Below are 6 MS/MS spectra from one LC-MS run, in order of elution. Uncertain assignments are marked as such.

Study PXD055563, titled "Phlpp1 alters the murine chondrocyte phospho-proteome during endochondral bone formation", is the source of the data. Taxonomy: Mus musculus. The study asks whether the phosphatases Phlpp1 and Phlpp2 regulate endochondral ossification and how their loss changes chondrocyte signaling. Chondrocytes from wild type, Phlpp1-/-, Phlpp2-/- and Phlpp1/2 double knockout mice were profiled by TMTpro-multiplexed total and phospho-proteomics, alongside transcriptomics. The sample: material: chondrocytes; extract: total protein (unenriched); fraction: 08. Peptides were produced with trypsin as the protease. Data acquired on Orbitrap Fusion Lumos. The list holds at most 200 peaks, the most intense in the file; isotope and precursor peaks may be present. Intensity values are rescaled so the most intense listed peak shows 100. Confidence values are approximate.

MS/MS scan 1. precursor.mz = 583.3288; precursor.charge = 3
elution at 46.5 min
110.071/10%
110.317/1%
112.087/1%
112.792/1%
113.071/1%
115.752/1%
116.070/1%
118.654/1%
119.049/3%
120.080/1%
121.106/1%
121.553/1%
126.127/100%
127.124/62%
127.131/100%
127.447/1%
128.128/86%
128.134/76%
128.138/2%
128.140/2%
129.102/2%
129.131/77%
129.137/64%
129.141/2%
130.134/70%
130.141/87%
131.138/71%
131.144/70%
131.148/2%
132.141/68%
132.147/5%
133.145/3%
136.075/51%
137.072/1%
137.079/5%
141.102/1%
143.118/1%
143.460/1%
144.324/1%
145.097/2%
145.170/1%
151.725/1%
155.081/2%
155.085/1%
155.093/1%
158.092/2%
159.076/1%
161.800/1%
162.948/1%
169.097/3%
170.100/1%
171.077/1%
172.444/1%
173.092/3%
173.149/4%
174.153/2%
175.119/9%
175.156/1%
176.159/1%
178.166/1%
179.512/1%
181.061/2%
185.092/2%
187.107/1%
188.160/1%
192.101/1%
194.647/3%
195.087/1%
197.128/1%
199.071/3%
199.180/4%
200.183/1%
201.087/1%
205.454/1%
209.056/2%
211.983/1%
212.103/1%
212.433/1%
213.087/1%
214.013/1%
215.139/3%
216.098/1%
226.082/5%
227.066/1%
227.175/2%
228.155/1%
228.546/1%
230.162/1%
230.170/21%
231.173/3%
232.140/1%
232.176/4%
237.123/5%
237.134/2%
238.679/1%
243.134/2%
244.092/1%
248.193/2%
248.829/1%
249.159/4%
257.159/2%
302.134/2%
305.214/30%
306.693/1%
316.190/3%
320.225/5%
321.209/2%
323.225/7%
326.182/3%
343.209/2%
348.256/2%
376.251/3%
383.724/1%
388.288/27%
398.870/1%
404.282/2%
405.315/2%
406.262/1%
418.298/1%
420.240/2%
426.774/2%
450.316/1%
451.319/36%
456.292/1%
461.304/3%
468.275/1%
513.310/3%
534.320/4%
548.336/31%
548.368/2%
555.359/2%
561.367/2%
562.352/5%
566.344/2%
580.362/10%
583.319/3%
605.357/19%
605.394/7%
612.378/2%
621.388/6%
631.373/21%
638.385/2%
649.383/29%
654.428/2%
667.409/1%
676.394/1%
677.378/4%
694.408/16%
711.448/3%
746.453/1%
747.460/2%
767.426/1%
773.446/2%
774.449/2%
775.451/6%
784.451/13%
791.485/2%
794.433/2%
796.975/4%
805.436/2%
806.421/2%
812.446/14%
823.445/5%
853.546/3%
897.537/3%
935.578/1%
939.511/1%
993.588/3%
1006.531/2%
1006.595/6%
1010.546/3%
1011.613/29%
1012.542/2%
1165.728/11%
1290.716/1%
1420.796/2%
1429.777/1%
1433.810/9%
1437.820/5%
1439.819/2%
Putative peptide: K(tmtpro)DTYLENEK(tmtpro)
Match probability: 0.98
Also possible: -
Formula: C65[13C]14H128N14[15N]4O25; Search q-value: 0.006; Protein's organism: Mus musculus
Matched peaks: 451.319 [y1]; 580.362 [y2]; 694.408 [y3]; 823.445 [y4]; 548.336 [b2]; 649.383 [b3]; 812.446 [b4]; 562.352 [y2-H2O]; 676.394 [y3-H2O]; 677.378 [y3-NH3]; 805.436 [y4-H2O]; 806.421 [y4-NH3]; 631.373 [b3-H2O]; 316.190 [b3-H2O++]; 794.433 [b4-H2O]; 405.315 [a1]; 621.388 [a3]; 784.451 [a4]; 136.075 [immonium Y]; 305.214 [cleaved tag]; 126.127 [reporter ion]; 127.124 [reporter ion]; 127.131 [reporter ion]; 128.128 [reporter ion]; 128.134 [reporter ion]; 128.138 [reporter ion]; 128.140 [reporter ion]; 129.131 [reporter ion]; 129.137 [reporter ion]; 129.141 [reporter ion]; 130.134 [reporter ion]; 130.141 [reporter ion]; 131.138 [reporter ion]; 131.144 [reporter ion]; 131.148 [reporter ion]; 132.141 [reporter ion]; 132.147 [reporter ion]; 133.145 [reporter ion]; 137.079 [immonium Y isotope]

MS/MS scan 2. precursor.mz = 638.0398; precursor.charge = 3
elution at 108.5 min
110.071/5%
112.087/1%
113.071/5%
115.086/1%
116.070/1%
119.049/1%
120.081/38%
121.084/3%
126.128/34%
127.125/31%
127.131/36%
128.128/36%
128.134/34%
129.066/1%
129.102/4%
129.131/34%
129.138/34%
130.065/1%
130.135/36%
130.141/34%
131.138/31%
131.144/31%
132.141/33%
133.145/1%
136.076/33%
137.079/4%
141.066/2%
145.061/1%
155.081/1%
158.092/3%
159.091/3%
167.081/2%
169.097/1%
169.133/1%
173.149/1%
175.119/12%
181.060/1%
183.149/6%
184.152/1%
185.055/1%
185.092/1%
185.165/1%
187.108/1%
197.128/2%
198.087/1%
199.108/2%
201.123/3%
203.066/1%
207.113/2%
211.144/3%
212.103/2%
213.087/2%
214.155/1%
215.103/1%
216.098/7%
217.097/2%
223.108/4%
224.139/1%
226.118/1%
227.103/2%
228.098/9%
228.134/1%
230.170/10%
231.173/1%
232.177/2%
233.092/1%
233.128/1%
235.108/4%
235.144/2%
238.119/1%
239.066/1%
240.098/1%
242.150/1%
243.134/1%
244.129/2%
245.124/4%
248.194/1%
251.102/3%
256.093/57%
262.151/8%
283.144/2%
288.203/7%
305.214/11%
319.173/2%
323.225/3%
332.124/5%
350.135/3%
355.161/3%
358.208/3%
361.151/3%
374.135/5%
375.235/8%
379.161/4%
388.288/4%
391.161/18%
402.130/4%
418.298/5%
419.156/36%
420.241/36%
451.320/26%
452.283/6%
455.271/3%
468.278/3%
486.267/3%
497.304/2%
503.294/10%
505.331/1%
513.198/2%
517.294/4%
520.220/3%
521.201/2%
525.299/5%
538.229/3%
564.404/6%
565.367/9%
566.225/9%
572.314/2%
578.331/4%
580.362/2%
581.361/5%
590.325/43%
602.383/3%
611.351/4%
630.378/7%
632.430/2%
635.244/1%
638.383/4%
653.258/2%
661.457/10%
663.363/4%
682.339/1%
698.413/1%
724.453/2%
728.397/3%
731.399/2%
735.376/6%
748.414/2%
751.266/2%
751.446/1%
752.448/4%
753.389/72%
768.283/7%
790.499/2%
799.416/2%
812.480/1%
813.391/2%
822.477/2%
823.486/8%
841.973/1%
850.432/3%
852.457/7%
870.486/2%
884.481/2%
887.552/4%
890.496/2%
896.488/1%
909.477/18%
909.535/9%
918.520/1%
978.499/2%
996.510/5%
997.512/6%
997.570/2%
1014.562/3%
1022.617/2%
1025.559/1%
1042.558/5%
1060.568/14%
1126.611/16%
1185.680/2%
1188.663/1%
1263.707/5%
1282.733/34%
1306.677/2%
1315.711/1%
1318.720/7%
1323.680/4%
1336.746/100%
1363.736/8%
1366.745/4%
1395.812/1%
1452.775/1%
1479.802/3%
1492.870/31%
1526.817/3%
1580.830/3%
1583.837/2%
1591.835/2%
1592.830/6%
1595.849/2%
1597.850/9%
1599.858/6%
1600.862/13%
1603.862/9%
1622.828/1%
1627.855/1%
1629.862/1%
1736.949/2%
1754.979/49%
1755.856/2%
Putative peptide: (tmtpro)-DPIPYLPPLEK(tmtpro) plus a sodium ion in place of a proton (+21.982 Da), site not determined
Match probability: 0.85
Also possible: -
Protein's organism: Mus musculus
Matched peaks: 451.320 [y1]; 812.480 [y4]; 909.535 [y5]; 455.271 [y5++]; 1022.617 [y6]; 1185.680 [y7]; 1282.733 [y8]; 1395.812 [y9]; 698.413 [y9++]; 1492.870 [y10]; 420.241 [b1]; 517.294 [b2]; 630.378 [b3]; 890.496 [b5]; 602.383 [a3]; 136.076 [immonium Y]; 305.214 [cleaved tag]; 126.128 [reporter ion]; 127.125 [reporter ion]; 127.131 [reporter ion]; 128.128 [reporter ion]; 128.134 [reporter ion]; 129.131 [reporter ion]; 129.138 [reporter ion]; 130.135 [reporter ion]; 130.141 [reporter ion]; 131.138 [reporter ion]; 131.144 [reporter ion]; 132.141 [reporter ion]; 133.145 [reporter ion]; 137.079 [immonium Y isotope]

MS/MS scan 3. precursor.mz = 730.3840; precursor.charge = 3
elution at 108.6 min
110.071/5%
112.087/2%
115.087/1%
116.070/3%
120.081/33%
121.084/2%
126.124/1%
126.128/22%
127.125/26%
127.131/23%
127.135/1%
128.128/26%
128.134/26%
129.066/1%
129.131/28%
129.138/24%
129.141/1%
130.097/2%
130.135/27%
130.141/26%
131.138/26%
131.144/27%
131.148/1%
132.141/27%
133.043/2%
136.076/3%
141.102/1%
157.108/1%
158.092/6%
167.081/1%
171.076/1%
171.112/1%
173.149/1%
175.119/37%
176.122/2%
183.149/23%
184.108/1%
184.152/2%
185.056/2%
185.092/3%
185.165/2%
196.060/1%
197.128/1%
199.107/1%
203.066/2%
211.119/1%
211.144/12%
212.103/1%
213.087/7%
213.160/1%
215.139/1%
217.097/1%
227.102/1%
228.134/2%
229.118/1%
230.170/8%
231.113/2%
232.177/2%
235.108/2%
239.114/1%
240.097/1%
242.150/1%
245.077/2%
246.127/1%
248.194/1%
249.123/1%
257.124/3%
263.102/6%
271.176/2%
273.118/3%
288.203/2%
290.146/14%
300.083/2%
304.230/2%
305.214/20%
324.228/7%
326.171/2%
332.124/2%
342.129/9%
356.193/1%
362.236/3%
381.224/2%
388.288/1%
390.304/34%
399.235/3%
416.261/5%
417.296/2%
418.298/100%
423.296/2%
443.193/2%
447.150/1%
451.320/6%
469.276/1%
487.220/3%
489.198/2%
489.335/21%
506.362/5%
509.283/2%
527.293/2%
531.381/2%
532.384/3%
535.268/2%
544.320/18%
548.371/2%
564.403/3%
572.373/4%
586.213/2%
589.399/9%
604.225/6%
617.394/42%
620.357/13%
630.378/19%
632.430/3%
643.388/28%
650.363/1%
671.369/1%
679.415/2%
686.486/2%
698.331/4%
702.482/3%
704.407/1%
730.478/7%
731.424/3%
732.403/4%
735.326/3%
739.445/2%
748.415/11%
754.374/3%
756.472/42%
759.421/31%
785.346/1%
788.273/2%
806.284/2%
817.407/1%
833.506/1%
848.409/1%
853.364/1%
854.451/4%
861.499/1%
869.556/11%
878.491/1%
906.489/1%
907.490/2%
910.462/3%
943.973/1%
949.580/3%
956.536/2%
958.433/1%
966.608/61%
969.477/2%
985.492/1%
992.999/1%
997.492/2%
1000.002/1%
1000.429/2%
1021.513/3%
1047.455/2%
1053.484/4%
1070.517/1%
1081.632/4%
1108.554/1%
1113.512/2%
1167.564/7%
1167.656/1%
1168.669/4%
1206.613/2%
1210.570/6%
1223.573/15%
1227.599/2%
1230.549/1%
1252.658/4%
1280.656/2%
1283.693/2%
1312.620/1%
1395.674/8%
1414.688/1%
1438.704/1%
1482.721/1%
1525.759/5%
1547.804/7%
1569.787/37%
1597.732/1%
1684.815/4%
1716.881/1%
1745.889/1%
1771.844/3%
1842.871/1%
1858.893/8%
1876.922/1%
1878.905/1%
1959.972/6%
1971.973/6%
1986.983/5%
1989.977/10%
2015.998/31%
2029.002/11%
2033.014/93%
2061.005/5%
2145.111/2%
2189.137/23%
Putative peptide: not identified

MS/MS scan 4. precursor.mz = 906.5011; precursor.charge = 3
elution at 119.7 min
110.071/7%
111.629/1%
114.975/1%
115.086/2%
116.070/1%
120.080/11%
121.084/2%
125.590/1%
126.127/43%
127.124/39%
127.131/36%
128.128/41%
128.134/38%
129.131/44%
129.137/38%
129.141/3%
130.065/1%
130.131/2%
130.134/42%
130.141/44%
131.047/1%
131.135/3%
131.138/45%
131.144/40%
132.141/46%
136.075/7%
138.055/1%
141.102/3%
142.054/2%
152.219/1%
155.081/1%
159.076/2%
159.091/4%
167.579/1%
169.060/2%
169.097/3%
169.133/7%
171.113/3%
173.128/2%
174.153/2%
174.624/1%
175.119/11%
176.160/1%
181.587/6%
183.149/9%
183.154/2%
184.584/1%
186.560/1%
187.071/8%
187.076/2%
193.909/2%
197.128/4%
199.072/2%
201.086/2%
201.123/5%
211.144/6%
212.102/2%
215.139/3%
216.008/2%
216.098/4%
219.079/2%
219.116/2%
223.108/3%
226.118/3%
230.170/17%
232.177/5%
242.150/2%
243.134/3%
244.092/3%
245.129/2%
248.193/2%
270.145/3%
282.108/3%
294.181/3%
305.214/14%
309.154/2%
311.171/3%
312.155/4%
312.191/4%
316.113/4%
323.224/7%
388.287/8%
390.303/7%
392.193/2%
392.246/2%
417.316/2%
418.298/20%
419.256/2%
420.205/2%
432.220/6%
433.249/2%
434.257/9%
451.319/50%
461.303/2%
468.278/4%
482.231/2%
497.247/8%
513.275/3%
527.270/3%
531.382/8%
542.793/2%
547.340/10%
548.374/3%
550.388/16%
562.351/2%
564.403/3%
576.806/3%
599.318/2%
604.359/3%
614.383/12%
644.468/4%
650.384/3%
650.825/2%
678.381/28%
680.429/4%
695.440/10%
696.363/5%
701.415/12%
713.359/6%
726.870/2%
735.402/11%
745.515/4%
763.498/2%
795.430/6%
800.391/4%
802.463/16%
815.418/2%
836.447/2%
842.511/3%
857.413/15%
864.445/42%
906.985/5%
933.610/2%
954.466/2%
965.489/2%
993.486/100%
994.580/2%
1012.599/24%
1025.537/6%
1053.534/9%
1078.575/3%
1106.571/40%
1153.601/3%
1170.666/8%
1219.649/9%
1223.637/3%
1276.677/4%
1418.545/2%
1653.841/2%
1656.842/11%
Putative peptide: (tmtpro)-YMNSGPVVAM(ox)VWEGLNVVK(tmtpro)
Match probability: 0.85
Also possible: (tmtpro)-YMNSGPVVAMVW(ox)EGLNVVK(tmtpro) [0.05]
Formula: C111[13C]14H199N25[15N]4O33S2; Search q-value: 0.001
Matched peaks (top candidate): 451.319 [y1]; 550.388 [y2]; 763.498 [y4]; 933.610 [y6]; 468.278 [b1]; 599.318 [b2]; 713.359 [b3]; 800.391 [b4]; 857.413 [b5]; 954.466 [b6]; 1053.534 [b7]; 1223.637 [b9]; 1025.537 [a7]; 136.075 [immonium Y]; 159.091 [immonium W]; 305.214 [cleaved tag]; 126.127 [reporter ion]; 127.124 [reporter ion]; 127.131 [reporter ion]; 128.128 [reporter ion]; 128.134 [reporter ion]; 129.131 [reporter ion]; 129.137 [reporter ion]; 129.141 [reporter ion]; 130.131 [reporter ion]; 130.134 [reporter ion]; 130.141 [reporter ion]; 131.135 [reporter ion]; 131.138 [reporter ion]; 131.144 [reporter ion]; 132.141 [reporter ion]

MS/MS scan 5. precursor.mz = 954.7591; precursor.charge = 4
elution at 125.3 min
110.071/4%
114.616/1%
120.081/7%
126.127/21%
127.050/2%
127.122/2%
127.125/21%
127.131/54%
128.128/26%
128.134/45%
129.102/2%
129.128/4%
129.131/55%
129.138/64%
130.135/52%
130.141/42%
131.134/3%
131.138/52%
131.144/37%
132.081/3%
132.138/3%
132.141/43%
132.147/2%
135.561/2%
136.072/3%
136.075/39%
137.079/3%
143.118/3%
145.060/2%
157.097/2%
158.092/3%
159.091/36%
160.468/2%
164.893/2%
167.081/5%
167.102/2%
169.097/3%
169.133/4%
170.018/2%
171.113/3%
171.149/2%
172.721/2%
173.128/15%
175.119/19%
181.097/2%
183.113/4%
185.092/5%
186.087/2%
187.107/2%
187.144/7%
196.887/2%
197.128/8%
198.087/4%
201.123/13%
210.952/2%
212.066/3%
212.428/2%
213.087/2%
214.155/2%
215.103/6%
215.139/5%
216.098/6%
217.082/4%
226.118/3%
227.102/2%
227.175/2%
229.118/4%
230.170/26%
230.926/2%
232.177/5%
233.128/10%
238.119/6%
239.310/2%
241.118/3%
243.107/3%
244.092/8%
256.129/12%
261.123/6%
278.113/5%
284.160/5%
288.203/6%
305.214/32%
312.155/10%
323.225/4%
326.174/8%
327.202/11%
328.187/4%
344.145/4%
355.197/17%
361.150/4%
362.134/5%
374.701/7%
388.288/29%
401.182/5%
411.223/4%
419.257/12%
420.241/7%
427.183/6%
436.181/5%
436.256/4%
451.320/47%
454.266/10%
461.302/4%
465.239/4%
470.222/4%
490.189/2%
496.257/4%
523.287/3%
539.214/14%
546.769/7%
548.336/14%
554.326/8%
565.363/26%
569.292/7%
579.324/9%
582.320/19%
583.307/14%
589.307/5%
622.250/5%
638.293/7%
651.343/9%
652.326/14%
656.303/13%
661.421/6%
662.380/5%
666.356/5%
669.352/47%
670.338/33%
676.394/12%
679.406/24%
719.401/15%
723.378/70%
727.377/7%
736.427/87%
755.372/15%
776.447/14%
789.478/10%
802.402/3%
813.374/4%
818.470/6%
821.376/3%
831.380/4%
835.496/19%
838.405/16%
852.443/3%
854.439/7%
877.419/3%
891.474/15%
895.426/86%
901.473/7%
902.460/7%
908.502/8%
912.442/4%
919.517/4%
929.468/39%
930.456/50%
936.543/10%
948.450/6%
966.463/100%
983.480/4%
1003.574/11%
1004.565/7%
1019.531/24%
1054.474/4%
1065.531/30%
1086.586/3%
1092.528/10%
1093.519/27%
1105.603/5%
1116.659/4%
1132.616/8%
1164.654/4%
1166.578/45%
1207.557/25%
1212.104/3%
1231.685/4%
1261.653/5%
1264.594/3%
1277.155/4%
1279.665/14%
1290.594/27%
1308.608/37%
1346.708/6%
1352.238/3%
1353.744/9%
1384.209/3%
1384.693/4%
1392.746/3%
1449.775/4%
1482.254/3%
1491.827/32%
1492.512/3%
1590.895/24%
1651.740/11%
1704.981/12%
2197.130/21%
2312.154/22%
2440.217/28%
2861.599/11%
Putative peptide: (tmtpro)-NYSPYYN(deam)TIDDLK(tmtpro)DQIVDLTVGNNK(tmtpro)
Match probability: 0.95
Also possible: -
Formula: C152[13C]21H270N34[15N]6O55; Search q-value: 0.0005; Protein's organism: Homo sapiens
Matched peaks: 451.320 [y1]; 565.363 [y2]; 679.406 [y3]; 736.427 [y4]; 835.496 [y5]; 936.543 [y6]; 1164.654 [y8]; 419.257 [b1]; 582.320 [b2]; 669.352 [b3]; 929.468 [b5]; 1092.528 [b6]; 1207.557 [b7]; 1308.608 [b8]; 1651.740 [b11]; 2197.130 [b13]; 2312.154 [b14]; 2440.217 [b15]; 1277.155 [b16++]; 1384.209 [b18++]; 548.336 [y2-NH3]; 662.380 [y3-NH3]; 719.401 [y4-NH3]; 818.470 [y5-NH3]; 919.517 [y6-NH3]; 1353.744 [y19-H2O++]; 651.343 [b3-H2O]; 652.326 [b3-NH3]; 912.442 [b5-NH3]; 1290.594 [b8-H2O]; 1212.104 [b15-NH3++]; 1482.254 [b20-H2O++]; 554.326 [a2]; 901.473 [a5]; 328.187 [internal IVD]; 344.145 [internal IDD]; 539.214 [internal PYYN(deam)]; 661.421 [internal DLK(tmtpro)]; 676.394 [internal K(tmtpro)DQ]; 776.447 [internal DDLK(tmtpro)]; 789.478 [internal LK(tmtpro)DQ]; 136.075 [immonium Y]; 305.214 [cleaved tag]; 126.127 [reporter ion]; 127.122 [reporter ion]; 127.125 [reporter ion]; 127.131 [reporter ion]; 128.128 [reporter ion]; 128.134 [reporter ion]; 129.128 [reporter ion]; 129.131 [reporter ion]; 129.138 [reporter ion]; 130.135 [reporter ion]; 130.141 [reporter ion]; 131.134 [reporter ion]; 131.138 [reporter ion]; 131.144 [reporter ion]; 132.138 [reporter ion]; 132.141 [reporter ion]; 132.147 [reporter ion]; 137.079 [immonium Y isotope]

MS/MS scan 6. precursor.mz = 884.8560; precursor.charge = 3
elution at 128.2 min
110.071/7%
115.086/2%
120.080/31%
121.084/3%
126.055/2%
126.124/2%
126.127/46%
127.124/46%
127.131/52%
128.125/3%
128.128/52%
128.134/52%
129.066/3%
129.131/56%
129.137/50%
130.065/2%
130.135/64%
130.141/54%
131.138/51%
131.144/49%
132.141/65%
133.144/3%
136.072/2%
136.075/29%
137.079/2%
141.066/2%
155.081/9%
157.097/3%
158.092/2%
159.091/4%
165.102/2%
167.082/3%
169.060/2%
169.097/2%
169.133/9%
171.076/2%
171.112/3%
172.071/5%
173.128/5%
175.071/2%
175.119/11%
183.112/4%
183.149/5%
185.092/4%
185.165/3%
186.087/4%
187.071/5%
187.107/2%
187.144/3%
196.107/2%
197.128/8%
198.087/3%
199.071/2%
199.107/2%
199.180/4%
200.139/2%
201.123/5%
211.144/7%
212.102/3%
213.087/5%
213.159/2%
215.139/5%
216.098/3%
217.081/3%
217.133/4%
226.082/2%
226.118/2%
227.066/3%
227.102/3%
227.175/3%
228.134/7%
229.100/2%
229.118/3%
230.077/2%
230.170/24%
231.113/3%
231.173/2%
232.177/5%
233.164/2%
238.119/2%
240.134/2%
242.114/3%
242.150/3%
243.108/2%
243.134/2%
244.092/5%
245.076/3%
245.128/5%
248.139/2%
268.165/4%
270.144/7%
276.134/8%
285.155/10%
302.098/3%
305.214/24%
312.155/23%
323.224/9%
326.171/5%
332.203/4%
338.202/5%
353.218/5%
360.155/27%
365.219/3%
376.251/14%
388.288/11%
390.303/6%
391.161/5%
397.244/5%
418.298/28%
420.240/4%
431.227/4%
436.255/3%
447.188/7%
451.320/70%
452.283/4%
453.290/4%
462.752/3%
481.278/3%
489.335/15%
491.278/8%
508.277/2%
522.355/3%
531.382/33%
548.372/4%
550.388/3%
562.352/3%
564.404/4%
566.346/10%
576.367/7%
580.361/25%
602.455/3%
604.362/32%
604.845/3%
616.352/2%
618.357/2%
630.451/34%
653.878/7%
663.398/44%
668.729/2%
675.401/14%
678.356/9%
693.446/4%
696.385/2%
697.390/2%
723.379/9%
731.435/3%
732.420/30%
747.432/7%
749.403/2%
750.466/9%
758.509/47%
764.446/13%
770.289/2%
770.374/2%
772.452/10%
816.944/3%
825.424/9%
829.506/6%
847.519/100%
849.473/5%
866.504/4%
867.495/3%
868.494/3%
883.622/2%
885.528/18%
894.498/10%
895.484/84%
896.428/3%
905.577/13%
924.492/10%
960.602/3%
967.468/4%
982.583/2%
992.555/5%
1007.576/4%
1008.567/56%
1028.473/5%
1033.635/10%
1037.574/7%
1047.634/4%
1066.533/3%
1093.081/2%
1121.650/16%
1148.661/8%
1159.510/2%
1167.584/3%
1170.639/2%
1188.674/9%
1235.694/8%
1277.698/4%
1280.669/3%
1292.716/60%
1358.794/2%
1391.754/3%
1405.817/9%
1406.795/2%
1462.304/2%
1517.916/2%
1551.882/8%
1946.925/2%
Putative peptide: (tmtpro)-ALN(deam)AGYILNGLTVSIPGLEK(tmtpro)
Match probability: 0.99
Also possible: -
Formula: C109[13C]14H204N24[15N]4O35; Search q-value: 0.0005; Protein's organism: Mus musculus
Matched peaks: 451.320 [y1]; 580.361 [y2]; 693.446 [y3]; 750.466 [y4]; 847.519 [y5]; 960.602 [y6]; 1047.634 [y7]; 376.251 [b1]; 489.335 [b2]; 604.362 [b3]; 675.401 [b4]; 732.420 [b5]; 895.484 [b6]; 1008.567 [b7]; 1121.650 [b8]; 1235.694 [b9]; 1292.716 [b10]; 562.352 [y2-H2O]; 829.506 [y5-H2O]; 576.367 [a3]; 129.066 [internal AG]; 155.081 [internal PG]; 169.097 [internal VS-H2O]; 171.112 [internal GL]; 172.071 [internal NG]; 173.128 [internal TV-CO]; 183.112 [internal TV-H2O]; 183.149 [internal IP-CO]; 187.071 [internal N(deam)A]; 187.107 [internal VS]; 187.144 [internal LT-CO]; 197.128 [internal LT-H2O]; 199.180 [internal IL-CO]; 200.139 [internal LN-CO]; 201.123 [internal TV]; 211.144 [internal IP]; 215.139 [internal LT]; 227.175 [internal IL]; 228.134 [internal LN]; 229.118 [internal LN(deam)]; 243.134 [internal LE]; 244.092 [internal N(deam)AG]; 268.165 [internal IPG]; 285.155 [internal LNG]; 397.244 [internal VSIP]; 136.075 [immonium Y]; 305.214 [cleaved tag]; 126.124 [reporter ion]; 126.127 [reporter ion]; 127.124 [reporter ion]; 127.131 [reporter ion]; 128.125 [reporter ion]; 128.128 [reporter ion]; 128.134 [reporter ion]; 129.131 [reporter ion]; 129.137 [reporter ion]; 130.135 [reporter ion]; 130.141 [reporter ion]; 131.138 [reporter ion]; 131.144 [reporter ion]; 132.141 [reporter ion]; 133.144 [reporter ion]; 137.079 [immonium Y isotope]